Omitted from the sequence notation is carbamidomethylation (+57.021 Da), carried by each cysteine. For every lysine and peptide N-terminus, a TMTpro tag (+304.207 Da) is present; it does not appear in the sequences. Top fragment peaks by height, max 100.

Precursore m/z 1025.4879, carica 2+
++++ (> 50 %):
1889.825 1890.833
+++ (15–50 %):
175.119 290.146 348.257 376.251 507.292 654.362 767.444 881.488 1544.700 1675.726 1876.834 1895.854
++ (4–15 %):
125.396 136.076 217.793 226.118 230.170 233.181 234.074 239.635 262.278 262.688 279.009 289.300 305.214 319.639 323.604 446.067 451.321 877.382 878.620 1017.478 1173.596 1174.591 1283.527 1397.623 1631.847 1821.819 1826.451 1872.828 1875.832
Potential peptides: {"AMFINYEQVNMDDR": "99%"}
PTMs: only the fixed ones
Formula: C82[13C]7H137N21[15N]2O28S2
Theoretical neutral mass: 2048.9620 Da
Organism: Mus musculus
Observed mass: 2048.961 Da
Specificity: one end was not made by the enzyme
Order not fixed by the main ion series: Y6-E7, Q8-D12
Peaks accounted for:
- y1, 175.119
- y2, 290.146
- b1, 376.251
- b3, 654.362
- b2, 507.292
- a1, 348.257
- b5, 881.488
- b4, 767.444
- y7, 877.382
- cleaved tag, 305.214
- y10, 1283.527
- immonium Y, 136.076
- b7, 1173.596

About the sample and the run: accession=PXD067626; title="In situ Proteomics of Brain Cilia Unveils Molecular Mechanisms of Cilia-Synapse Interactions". Material from Mus musculus was analysed. Recorded for this sample: extract: streptavidin-enriched biotinylated proteins; fraction: fraction 5. Cleaved with trypsin. Peptides were fragmented with HCD.